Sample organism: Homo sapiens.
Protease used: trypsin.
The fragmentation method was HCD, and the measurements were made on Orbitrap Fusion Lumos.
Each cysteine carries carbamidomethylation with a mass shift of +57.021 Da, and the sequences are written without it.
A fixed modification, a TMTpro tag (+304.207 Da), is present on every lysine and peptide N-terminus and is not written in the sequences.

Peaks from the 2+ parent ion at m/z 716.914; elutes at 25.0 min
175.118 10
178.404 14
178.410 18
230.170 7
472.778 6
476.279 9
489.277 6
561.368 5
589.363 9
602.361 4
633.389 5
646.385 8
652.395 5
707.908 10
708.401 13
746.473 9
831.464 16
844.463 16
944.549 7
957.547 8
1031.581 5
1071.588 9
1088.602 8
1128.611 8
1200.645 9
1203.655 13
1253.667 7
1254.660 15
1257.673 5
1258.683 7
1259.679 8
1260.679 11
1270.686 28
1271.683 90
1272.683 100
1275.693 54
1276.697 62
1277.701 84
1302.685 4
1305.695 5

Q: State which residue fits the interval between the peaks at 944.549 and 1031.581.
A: Gap of 87.032 observed, consistent with residue mass 87.032 for serine (S).

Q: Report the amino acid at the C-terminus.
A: R (arginine).

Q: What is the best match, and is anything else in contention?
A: GNLGANLSGLGR
Est. probability: 99%

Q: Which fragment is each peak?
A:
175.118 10 y1
178.404 14 unassigned
178.410 18 unassigned
230.170 7 unassigned
472.778 6 unassigned
476.279 9 b2
489.277 6 y5
561.368 5 a3
589.363 9 b3
602.361 4 y6
633.389 5 unassigned
646.385 8 b4
652.395 5 unassigned
707.908 10 prec-H2O 2+
708.401 13 prec-NH3 2+
746.473 9 unassigned
831.464 16 b6
844.463 16 y9
944.549 7 b7
957.547 8 y10
1031.581 5 b8
1071.588 9 y11
1088.602 8 b9
1128.611 8 unassigned
1200.645 9 unassigned
1203.655 13 unassigned
1253.667 7 unassigned
1254.660 15 unassigned
1257.673 5 unassigned
1258.683 7 unassigned
1259.679 8 unassigned
1260.679 11 unassigned
1270.686 28 unassigned
1271.683 90 unassigned
1272.683 100 unassigned
1275.693 54 unassigned
1276.697 62 unassigned
1277.701 84 unassigned
1302.685 4 unassigned
1305.695 5 unassigned

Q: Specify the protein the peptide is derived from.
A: Nuclear factor related to kappa-B-binding protein (NFRKB, Q6P4R8), residues 1208 to 1219.